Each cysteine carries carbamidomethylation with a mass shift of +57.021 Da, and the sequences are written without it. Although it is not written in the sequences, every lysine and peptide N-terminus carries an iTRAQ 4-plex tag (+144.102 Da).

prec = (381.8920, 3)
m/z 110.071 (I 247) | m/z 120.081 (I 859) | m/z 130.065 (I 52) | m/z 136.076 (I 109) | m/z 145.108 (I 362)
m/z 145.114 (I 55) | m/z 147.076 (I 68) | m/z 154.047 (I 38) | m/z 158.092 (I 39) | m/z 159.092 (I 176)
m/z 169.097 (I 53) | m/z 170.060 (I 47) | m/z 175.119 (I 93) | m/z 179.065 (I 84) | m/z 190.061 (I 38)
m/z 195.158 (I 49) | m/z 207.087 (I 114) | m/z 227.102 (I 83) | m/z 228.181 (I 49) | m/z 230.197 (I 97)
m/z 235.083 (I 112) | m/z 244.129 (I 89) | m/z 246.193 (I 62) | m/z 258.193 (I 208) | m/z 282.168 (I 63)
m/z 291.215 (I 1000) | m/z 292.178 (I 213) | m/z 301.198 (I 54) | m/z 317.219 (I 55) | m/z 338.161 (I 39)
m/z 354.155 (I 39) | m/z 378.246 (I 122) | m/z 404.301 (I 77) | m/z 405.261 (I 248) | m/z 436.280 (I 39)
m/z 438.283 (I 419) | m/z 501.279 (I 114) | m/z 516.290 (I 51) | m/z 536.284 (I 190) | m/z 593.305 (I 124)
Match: LYDGLFK 98%
Mods: only the fixed ones | Formula: C50[13C]6H86N10[15N]2O13 | Monoisotopic mass: 1142.6579 Da | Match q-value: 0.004 | Order not shown by the fragments: Y2-D3
What each peak is:
120.081 → immonium F
136.076 → immonium Y
145.108 → intact tag
230.197 → a1
258.193 → b1
291.215 → y1
438.283 → y2
536.284 → b3
593.305 → b4

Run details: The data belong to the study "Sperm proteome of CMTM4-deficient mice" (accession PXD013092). Sample organism: Mus musculus. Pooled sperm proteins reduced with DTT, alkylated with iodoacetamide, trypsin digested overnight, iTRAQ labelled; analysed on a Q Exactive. The sample: material: sperm; itraq mix: Cmtm4 knockout and wild type. For digestion, trypsin was used. For these measurements the instrument was Q Exactive.